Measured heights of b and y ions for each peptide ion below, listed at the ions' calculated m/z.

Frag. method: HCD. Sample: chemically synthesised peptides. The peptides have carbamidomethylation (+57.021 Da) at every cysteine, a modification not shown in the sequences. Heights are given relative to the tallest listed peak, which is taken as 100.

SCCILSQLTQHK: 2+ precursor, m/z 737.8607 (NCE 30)
(147.113, 18) y1
(248.070, 35) b2
(284.172, 28) y2
(408.101, 63) b3
(412.230, 7) y3
(513.278, 30) y4
(521.185, 30) b4
(614.329, 8) y10²⁺
(626.362, 15) y5
(634.269, 6) b5
(754.421, 7) y6
(841.453, 94) y7
(849.359, 6) b7
(954.537, 100) y8
(1067.621, 35) y9
(1227.651, 37) y10

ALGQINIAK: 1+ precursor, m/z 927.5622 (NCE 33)
(147.113, 11) y1
(185.128, 53) b2
(218.150, 28) y2
(242.150, 12) b3
(331.234, 15) y3
(370.208, 100) b4
(445.277, 84) y4
(483.293, 39) b5
(558.361, 40) y5
(597.336, 60) b6
(686.420, 5) y6
(710.420, 46) b7
(743.441, 33) y7
(781.457, 12) b8
(856.525, 6) y8

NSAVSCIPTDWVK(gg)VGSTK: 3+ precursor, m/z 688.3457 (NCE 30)
(147.113, 7) y1
(202.082, 75) b2
(248.160, 4) y2
(273.119, 58) b3
(335.193, 4) y3
(372.188, 16) b4
(392.214, 29) y4
(416.748, 4) y7²⁺
(459.220, 3) b5
(491.282, 21) y5
(509.788, 5) y8²⁺
(567.301, 3) y9²⁺
(666.351, 100) y11²⁺
(722.893, 16) y12²⁺
(732.334, 5) b7
(733.420, 41) y6
(829.387, 3) b8
(832.489, 19) y7
(846.425, 17) y14²⁺
(895.959, 5) y15²⁺
(931.477, 4) y16²⁺
(1018.568, 18) y8
(1133.595, 14) y9
(1234.643, 9) y10
(1331.695, 93) y11
(1444.779, 4) y12

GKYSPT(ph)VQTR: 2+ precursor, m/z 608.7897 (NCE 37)
(175.119, 22) y1
(186.124, 100) b2
(276.167, 11) y2
(349.187, 51) b3
(391.184, 17) y6²⁺
(404.225, 21) y3
(436.219, 30) b4
(503.294, 38) y4
(781.360, 11) y6
(868.392, 13) y7
(1031.456, 10) y8

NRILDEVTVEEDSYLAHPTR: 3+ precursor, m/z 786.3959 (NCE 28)
(175.119, 14) y1
(255.643, 17) y4²⁺
(271.151, 3) b2
(276.167, 3) y2
(291.161, 13) y5²⁺
(347.703, 4) y6²⁺
(371.198, 3) b6²⁺
(373.219, 100) y3
(420.732, 4) b7²⁺
(471.256, 24) b8²⁺
(472.751, 15) y8²⁺
(497.319, 6) b4
(510.278, 65) y4
(520.790, 4) b9²⁺
(530.265, 5) y9²⁺
(581.315, 65) y5
(585.312, 13) b10²⁺
(594.786, 13) y10²⁺
(612.346, 27) b5
(659.307, 16) y11²⁺
(694.399, 45) y6
(707.346, 5) b12²⁺
(708.841, 15) y12²⁺
(741.389, 37) b6
(750.862, 16) b13²⁺
(759.365, 18) y13²⁺
(840.457, 55) b7
(857.463, 31) y7
(941.505, 45) b8
(944.495, 24) y8
(992.984, 22) b17²⁺
(1040.573, 40) b9
(1059.522, 37) y9
(1169.616, 16) b10
(1188.564, 32) y10
(1317.607, 30) y11
(1413.686, 5) b12
(1416.675, 4) y12
(1517.723, 4) y13

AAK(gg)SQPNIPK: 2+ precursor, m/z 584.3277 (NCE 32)
(143.081, 11) b2
(147.113, 12) y1
(244.166, 100) y2
(357.250, 4) y3
(385.219, 41) b3
(471.293, 3) y4
(472.251, 5) b4
(513.291, 19) y8²⁺
(548.809, 9) y9²⁺
(568.345, 47) y5
(600.310, 12) b5
(696.404, 7) y6
(783.436, 61) y7
(811.406, 5) b7
(924.490, 14) b8
(1025.574, 9) y8

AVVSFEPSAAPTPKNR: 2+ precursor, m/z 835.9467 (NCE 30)
(171.113, 15) b2
(175.119, 3) y1
(270.181, 10) b3
(289.162, 2) y2
(357.213, 7) b4
(504.282, 3) b5
(514.310, 9) y4
(519.788, 21) y10²⁺
(584.309, 4) y11²⁺
(633.324, 8) b6
(657.844, 3) y12²⁺
(701.360, 11) y13²⁺
(712.410, 25) y6
(750.894, 12) y14²⁺
(783.447, 12) y7
(854.484, 5) y8
(941.516, 7) y9
(959.483, 2) b10
(1038.569, 100) y10
(1167.612, 18) y11
(1314.680, 8) y12
(1401.712, 9) y13
(1500.781, 2) y14

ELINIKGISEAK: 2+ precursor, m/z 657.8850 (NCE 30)
(147.113, 9) y1
(218.150, 20) y2
(243.134, 62) b2
(347.193, 5) y3
(356.218, 38) b3
(434.225, 27) y4
(480.280, 41) y9²⁺
(536.822, 38) y10²⁺
(547.309, 7) y5
(593.364, 3) y11²⁺
(604.330, 100) y6
(711.440, 7) b6
(732.425, 3) y7
(768.461, 1) b7
(845.509, 2) y8
(881.545, 2) b8
(959.552, 74) y9
(1072.636, 34) y10